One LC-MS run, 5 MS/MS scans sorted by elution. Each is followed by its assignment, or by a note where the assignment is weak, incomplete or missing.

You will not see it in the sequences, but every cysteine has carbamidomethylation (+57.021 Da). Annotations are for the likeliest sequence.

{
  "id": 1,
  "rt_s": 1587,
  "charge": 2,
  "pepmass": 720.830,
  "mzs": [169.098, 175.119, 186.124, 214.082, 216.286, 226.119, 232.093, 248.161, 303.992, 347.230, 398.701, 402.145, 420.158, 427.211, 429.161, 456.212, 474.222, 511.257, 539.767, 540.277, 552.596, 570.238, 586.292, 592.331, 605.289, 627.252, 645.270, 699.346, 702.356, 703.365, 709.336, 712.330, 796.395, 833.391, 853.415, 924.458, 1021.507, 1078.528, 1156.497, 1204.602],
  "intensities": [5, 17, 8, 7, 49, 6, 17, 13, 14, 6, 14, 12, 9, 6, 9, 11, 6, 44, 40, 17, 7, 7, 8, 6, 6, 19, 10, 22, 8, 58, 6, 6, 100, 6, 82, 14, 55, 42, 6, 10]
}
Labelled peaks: y(1) +R (175.119) | y(6) (586.292) | y(7) +P[Oxidation] (699.346) | y(8) +P (796.395) | y(8)^2+ (398.701) | y(9) +G (853.415) | y(9)^2+ (427.211) | y(10) +A (924.458) | y(11) +P (1021.507) | y(11)^2+ (511.257) | y(12) +G (1078.528) | y(12)^2+ (539.767) | y(13)^2+ +M (605.289) | b(3) +SGS (232.093) | b(5) +MG (420.158) | b(8) +PAG (645.270) | b(3)-H2O (214.082) | b(5)-H2O (402.145) | b(7)-H2O (570.238) | b(8)-H2O (627.252) | internal PA (169.098) | internal GPA (226.119)
Peptide call: SGSMGPAGPP[Oxidation]GPAGER 70% / something else 30%
Observed mass: 1439.645 Da

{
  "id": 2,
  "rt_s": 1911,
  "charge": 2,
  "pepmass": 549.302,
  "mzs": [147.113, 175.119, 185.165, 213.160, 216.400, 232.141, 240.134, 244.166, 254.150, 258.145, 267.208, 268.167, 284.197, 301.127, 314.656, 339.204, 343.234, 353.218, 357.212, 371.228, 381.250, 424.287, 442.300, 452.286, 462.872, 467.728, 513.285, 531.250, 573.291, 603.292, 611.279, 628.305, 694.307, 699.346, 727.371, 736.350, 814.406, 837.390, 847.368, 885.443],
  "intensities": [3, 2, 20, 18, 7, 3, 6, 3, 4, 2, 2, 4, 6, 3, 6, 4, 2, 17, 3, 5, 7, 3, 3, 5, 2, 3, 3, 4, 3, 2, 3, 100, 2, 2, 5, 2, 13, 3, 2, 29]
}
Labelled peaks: y(1) +R (175.119) | y(2) +G (232.141) | y(5) +GP[Oxidation]E (531.250) | y(6) +P (628.305) | y(6)^2+ (314.656) | y(7) +V (727.371) | y(8) +S (814.406) | y(9) +A (885.443) | b(2) +VL (213.160) | b(3) +A (284.197) | b(4) +S (371.228) | y(6)-NH3 (611.279) | b(4)-H2O (353.218) | b(5)-H2O (452.286) | a(2) (185.165) | a(4) (343.234) | internal ASV-H2O (240.134) | internal VPG (254.150) | internal ASV (258.145)
Peptide call: VLASVPGP[Oxidation]EGR 50% / VLASVP[Oxidation]GPEGR 25% / something else 25%
These differ only in where the modification sits.
Observed mass: 1096.589 Da

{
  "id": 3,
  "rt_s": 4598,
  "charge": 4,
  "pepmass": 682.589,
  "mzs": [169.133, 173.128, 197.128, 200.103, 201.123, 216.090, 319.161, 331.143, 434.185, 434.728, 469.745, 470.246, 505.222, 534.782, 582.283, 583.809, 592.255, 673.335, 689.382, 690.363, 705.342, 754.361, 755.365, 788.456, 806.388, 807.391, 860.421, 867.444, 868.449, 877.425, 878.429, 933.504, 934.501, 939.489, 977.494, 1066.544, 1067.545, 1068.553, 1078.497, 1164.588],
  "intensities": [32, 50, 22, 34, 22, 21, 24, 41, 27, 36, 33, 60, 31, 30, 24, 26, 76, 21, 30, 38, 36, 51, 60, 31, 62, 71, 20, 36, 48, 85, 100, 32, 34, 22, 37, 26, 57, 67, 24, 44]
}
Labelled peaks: y(9) (1068.553) | y(9)^2+ (534.782) | y(12)^2+ +PVD (690.363) | b(9) (1078.497) | b(16)^2+ (878.429)
Peptide call: LFDNRYGPDPATPVDPTTAIHLCR isolated at M+1 55% / something else 45%
Observed mass: 2726.327 Da (M+1 peak)

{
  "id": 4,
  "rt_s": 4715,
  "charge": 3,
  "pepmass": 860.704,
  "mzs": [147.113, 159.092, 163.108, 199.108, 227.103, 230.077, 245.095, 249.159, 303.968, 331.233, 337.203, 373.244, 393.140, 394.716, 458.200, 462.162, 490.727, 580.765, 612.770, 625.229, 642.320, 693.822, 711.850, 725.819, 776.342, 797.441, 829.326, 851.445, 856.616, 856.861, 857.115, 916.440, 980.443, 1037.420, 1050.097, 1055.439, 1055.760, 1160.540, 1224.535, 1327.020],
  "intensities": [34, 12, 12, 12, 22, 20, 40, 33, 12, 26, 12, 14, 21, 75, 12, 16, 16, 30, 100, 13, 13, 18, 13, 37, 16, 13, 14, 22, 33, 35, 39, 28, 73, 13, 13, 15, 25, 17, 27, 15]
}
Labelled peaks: y(1) +K (147.113) | y(3) +P[Oxidation]L (373.244) | y(8) (980.443) | y(8)^2+ (490.727) | y(10) +PM[Oxidation] (1224.535) | y(10)^2+ (612.770) | y(12)^2+ +PE (725.819) | y(13)^2+ +T (776.342) | b(2) +ND (230.077) | b(3) +Y (393.140) | b(6) +SYW (829.326) | y(8)-CH4SO (916.440) | y(10)-CH4SO (1160.540) | y(12)-CH4SO^2+ (693.822) | b(4)-H2O (462.162) | b(5)-H2O (625.229) | internal TP (199.108) | internal PE (227.103) | internal PM[Oxidation] (245.095) | immonium W (159.092)
Peptide call: NDYSYWLSTPEPM[Oxidation]PM[Oxidation]SM[Oxidation]EP[Oxidation]LK 20% / NDYSYWLSTPEP[Oxidation]MPM[Oxidation]SM[Oxidation]EP[Oxidation]LK 5% / something else 75%
These differ only in where the modification sits.
Observed mass: 2579.090 Da

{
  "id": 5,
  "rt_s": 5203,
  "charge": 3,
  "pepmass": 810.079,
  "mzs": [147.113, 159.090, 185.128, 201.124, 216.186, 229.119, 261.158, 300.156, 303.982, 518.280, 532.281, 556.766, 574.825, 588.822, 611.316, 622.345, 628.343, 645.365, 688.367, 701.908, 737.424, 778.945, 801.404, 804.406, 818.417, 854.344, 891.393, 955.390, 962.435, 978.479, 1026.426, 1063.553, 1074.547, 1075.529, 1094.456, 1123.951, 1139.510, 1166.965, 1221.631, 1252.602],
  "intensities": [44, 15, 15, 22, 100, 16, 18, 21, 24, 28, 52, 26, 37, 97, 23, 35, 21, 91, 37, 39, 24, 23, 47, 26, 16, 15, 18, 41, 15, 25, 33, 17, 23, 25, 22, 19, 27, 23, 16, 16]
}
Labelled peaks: y(1) +K (147.113) | y(3) +GG (261.158) | y(8) (854.344) | y(9) +T (955.390) | y(10) +A (1026.426) | y(11) +L (1139.510) | y(12) +L (1252.602) | b(2) +LA (185.128) | b(3) +D (300.156) | b(9) (1063.553) | b(9)^2+ (532.281) | b(10)^2+ +L (588.822) | b(11)^2+ +L (645.365) | b(12)^2+ +L (701.908) | b(13)^2+ +A (737.424) | y(9)-CH4SO (891.393) | b(14)-H2O^2+ (778.945) | b(19)-H2O^2+ (1075.529) | parent-NH3^3+ (804.406) | internal DL-CO (201.124) | internal DL (229.119)
Peptide call: LADLIERDHLLLATMEAM[Oxidation]N[Deamidated]GGK 55% / LADLIERDHLLLATM[Oxidation]EAMN[Deamidated]GGK 30% / something else 15%
These differ only in where the modification sits.
Protein: Aldehyde dehydrogenase 1A1 (ALDH1A1, P48644)
Species: Bos taurus
Observed mass: 2427.215 Da

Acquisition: The sample was sourced from Bos taurus. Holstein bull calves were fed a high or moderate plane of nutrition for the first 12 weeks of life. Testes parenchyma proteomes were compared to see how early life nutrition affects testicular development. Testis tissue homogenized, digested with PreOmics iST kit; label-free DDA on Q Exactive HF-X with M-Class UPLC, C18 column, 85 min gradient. Sample conditions: material: testes parenchyma. For digestion, trypsin was used. Fragment ions were generated by HCD.